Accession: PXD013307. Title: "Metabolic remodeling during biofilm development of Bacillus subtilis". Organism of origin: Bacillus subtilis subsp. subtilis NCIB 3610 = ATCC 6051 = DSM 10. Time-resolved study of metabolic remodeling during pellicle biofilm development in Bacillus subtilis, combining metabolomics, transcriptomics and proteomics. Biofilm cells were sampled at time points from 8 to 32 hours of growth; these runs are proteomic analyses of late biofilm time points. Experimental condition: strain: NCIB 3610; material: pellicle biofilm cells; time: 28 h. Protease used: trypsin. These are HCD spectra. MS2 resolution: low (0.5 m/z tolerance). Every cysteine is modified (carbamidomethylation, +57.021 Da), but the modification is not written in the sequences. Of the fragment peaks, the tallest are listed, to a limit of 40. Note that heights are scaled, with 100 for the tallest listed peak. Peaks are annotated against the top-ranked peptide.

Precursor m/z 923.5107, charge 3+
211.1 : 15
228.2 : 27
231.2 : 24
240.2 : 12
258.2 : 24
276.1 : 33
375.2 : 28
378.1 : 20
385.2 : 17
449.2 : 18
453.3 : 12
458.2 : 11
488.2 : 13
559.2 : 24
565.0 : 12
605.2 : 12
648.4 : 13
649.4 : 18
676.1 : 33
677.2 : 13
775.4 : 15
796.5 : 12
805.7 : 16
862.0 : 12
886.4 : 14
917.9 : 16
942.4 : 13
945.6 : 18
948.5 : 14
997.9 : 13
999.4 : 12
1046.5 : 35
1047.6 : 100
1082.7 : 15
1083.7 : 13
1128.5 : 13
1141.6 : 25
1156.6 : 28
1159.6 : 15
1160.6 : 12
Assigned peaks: {"276.1": "y2 +EK", "375.2": "y3 +V", "488.2": "y4 +L", "559.2": "y5 +A", "775.4": "y7 +TD", "945.6": "y9 +AV", "1046.5": "y10 +T", "1159.6": "y11 +I", "942.4": "y18^2", "1082.7": "y21^2 +API", "1156.6": "y22^2 +F", "228.2": "b2 +KV", "458.2": "b4 +TE", "605.2": "b5 +F", "676.1": "b6 +A", "886.4": "b8 +PI", "999.4": "b9 +L", "1128.5": "b10 +E", "565.0": "b10^2", "805.7": "b15^2", "862.0": "b16^2 +I", "997.9": "b19^2 +TAV", "258.2": "y2-H2O", "211.1": "b2-NH3", "796.5": "b15-H2O^2", "1141.6": "y11-H2O or b22^2", "677.2": "b6 isotope", "1160.6": "y11 isotope"}
Putative peptide: KVTEFAPILEVSASHITAVTDALVEK
Match confidence: 99%
Formula: C125H206N30O40 | Theoretical neutral mass: 2767.5008 Da | Error: +3.4 ppm | Share of listed intensity explained: 65% | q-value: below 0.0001 | Protein: Uncharacterized HTH-type transcriptional regulator YpoP (ypoP, P54182) | Location: 52-77 | Neutral mass: 2767.510 Da | Order not shown by the fragments: K1-V2, T3-E4, P7-I8, V11-H15, A18-V19, T20-D21, E25-K26